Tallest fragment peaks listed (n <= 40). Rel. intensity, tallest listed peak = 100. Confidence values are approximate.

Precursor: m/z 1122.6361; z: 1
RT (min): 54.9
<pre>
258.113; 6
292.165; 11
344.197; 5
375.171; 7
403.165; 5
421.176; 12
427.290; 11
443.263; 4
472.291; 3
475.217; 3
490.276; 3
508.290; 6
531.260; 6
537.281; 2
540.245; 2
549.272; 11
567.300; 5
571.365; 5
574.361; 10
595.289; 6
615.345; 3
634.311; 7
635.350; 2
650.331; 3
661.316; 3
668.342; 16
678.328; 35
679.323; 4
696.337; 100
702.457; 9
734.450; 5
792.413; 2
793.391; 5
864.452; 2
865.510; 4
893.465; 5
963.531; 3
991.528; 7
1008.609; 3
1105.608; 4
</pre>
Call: EQYKFPVVI, 99%
Mods: none; Formula: C55H83N11O14; Calculated monoisotopic mass: 1121.6121 Da; Precursor mass error: +14.9 ppm; Intensity explained: 78%; Bond coverage: 6 of 8; Organism: Homo sapiens; Residues the ladder does not order: E1-Q2
Assignments: b2+ at 258.113, int(YK) at 292.165, int(FPV) at 344.197, b3+ at 421.176, y4+ at 427.290, int(FPVV) at 443.263, int(KFPV) at 472.291, b4-H2O+ at 531.260, b4+ at 549.272, int(QYKF) at 567.300, y5+ at 574.361, a5+ at 668.342, b5-H2O+ at 678.328, b5-NH3+ at 679.323, b5+ at 696.337, y6+ at 702.457, b6+ at 793.391, y7+ at 865.510, a8+ at 963.531, b8+ at 991.528, p-NH3+ at 1105.608

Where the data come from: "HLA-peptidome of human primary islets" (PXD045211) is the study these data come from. Organism: Homo sapiens. Sample conditions: material: pancreatic islets; clinical group: non-diabetic donor; treatment: none (untreated); extract: HLA class I-bound peptides (W6/32 immunoprecipitation). The peptides were measured without protease digestion. Measured on timsTOF SCP.